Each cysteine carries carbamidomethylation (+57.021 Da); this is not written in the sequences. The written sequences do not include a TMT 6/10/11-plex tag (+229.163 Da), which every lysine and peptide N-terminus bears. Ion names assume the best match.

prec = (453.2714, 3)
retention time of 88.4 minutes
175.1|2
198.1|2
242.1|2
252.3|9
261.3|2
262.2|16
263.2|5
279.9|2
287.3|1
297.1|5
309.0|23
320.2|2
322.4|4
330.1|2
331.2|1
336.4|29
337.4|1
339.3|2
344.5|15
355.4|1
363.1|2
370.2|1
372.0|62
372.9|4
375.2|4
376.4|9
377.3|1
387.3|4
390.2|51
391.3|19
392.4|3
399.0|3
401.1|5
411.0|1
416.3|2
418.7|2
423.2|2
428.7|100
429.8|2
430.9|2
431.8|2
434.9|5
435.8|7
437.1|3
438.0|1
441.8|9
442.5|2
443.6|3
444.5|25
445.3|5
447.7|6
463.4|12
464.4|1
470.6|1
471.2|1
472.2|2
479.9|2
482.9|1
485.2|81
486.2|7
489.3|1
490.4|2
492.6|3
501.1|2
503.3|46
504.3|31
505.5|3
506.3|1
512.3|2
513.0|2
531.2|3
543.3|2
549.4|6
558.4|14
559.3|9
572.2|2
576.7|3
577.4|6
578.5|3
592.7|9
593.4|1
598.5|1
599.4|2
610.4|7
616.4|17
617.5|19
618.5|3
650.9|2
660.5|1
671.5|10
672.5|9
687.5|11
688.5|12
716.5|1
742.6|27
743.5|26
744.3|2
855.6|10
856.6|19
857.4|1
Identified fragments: y2+ 262.2, y3+ 390.2, y4+ 503.3, y4++ 252.3, y5+ 616.4, y5++ 309.0, y6+ 687.5, y6++ 344.5, b3+ 558.4, b4+ 671.5, b5+ 742.6, b5++ 372.0, b6+ 855.6, b6++ 428.7, b7++ 485.2, b9++ 592.7
Best match: AQELALLQSR
Estimated confidence: 0.99
Other candidates: none in contention
Monoisotopic mass: 1356.7928 Da; Explained intensity: 55%; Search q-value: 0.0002; Organism: Homo sapiens; Measured neutral mass: 1356.792 Da; Residues whose order the peaks leave open: A1-E3

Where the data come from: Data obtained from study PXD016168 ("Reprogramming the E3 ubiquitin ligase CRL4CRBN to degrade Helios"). The biological material was derived from Homo sapiens. Recorded for this sample: run type: fraction series; strain: Jurkat; material: cells; health: T-cell acute lymphoblastic leukemia cell line; time: 4 hours; tmt channels: vehicle (DMSO) x3, ALV1 1 µM, ALV2 1 µM; fraction: 17. Digest: trypsin. Spectra were recorded on Orbitrap Fusion Lumos using CID fragmentation. Low-resolution MS/MS; allow 0.5 m/z on fragment masses.